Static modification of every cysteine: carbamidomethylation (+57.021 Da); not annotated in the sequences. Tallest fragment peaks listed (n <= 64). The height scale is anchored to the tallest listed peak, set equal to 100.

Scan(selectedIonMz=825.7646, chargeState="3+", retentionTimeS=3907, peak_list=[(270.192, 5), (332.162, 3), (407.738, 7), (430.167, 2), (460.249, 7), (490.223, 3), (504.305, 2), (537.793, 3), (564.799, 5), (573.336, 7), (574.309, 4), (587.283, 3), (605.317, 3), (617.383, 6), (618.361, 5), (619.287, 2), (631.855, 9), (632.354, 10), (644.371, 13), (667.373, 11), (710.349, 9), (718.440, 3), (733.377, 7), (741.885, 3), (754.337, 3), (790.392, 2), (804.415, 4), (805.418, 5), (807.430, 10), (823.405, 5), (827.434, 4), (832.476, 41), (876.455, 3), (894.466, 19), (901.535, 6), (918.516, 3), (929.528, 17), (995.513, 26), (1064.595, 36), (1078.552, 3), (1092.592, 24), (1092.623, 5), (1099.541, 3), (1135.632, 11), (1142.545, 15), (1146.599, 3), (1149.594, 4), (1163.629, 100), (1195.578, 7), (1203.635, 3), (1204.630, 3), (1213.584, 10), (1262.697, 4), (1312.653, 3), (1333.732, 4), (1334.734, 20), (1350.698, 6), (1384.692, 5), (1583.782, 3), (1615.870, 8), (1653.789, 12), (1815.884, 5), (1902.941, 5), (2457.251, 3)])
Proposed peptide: RLPHLTNPYAVAM[+15.9949]TSYALANAGK
ID confidence: firm
Next best: none
Mods: oxidation on M13
Elemental formula: C110H175N31O32S
Calculated monoisotopic mass: 2474.2740 Da
Matched intensity: 75%
Peak labels: 1163.63 b10, 832.48 b7, 1064.60 a9, 995.51 y10, 1092.59 b9, 894.47 y9, 929.53 b8, 1142.55 y11, 644.37 y7, 1135.63 a10, 667.37 b12++, 632.35 b11++ 13C, 1213.58 y12, 807.43 y8, 631.86 b11++, 407.74 b7-H2O++, 1195.58 y12-H2O, 460.25 y5, 573.34 y6, 617.38 b5, 901.54 a8, 1902.94 b17, 270.19 b2, 1333.73 b12, 1149.59 y12-CH4SO, 1262.70 b11, 1078.55 y11-CH4SO, 718.44 b6, 1312.65 y13, 1146.60 b10-NH3, 537.79 b9-H2O++, 332.16 PYA internal, 876.46 y9-H2O, 504.31 b4

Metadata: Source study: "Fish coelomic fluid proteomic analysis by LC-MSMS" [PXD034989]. Enzyme used for proteolysis: trypsin. Instrument | timsTOF Pro.